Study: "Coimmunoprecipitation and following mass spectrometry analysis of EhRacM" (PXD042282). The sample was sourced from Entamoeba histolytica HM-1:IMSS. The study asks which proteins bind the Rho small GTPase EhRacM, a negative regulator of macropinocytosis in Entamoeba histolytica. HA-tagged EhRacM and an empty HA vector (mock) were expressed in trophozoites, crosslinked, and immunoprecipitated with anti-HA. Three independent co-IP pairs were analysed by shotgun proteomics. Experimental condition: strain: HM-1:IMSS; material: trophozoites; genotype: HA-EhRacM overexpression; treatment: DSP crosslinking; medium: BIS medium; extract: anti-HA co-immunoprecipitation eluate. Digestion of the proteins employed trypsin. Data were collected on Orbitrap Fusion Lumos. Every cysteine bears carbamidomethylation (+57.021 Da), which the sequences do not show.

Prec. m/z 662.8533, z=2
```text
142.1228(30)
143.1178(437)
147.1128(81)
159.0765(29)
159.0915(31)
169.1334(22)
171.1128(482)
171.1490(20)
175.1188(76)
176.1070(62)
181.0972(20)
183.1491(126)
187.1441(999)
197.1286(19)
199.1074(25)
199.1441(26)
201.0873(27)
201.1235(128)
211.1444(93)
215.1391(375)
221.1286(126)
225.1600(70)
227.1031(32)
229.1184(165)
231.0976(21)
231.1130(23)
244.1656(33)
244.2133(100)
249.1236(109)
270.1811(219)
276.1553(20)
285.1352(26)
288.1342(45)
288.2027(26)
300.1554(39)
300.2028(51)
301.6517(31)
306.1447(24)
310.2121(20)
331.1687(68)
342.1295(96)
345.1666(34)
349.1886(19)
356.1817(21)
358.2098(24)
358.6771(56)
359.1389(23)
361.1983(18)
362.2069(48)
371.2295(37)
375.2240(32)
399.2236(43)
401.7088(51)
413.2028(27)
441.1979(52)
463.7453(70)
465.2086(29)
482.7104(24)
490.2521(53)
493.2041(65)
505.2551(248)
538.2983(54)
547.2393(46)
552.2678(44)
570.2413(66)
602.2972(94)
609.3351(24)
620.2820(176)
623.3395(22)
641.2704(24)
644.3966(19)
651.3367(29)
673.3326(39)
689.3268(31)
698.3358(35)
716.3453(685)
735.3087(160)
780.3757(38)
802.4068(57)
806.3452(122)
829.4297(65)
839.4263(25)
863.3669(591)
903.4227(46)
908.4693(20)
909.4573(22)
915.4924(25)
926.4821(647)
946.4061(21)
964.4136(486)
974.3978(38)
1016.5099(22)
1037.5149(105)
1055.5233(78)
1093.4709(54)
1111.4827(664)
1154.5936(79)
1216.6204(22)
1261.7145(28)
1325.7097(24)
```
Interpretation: AVVEPLPEDVEK
Match confidence: almost certain
Modified residues: none | Formula: C59H97N13O21 | Theoretical neutral mass: 1323.6922 Da | Share of listed intensity explained: 35% | Backbone bonds with an ion: 9 of 11 | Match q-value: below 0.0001 | Protein's organism: Entamoeba histolytica | Residues whose order the peaks leave open: A1-V2, P7-E8
Assignments: 716.3453 y_6 | 926.4821 y_8 | 171.1128 b_2 | 143.1178 a_2 | 270.1811 b_3 | 1037.5149 y_9-H2O | 342.1295 int(PED) | 147.1128 y_1 | 1154.5936 y_10 | 1055.5233 y_9 | 463.7453 y_8++ | 570.2413 int(PEDVE) | 829.4297 y_7 | 358.6771 y_6++ | 490.2521 y_4 | 441.1979 int(PEDV) | 552.2678 int(PLPED) | 399.2236 b_4 | 371.2295 a_4 | 698.3358 y_6-H2O | 375.2240 y_3 | 651.3367 int(PLPEDV) | 909.4573 y_8-NH3 | 276.1553 y_2 | 908.4693 y_8-H2O
Probably mixed in: TIFTGADDGCIR/2 at m/z 663.31, with 175.1188 y_1 | 215.1391 b_2 | 288.2027 y_2 | 362.2069 b_3 | 505.2551 y_4 | 620.2820 y_5 | 735.3087 y_6 | 806.3452 y_7 | 863.3669 y_8 | 964.4136 y_9 | 1111.4827 y_10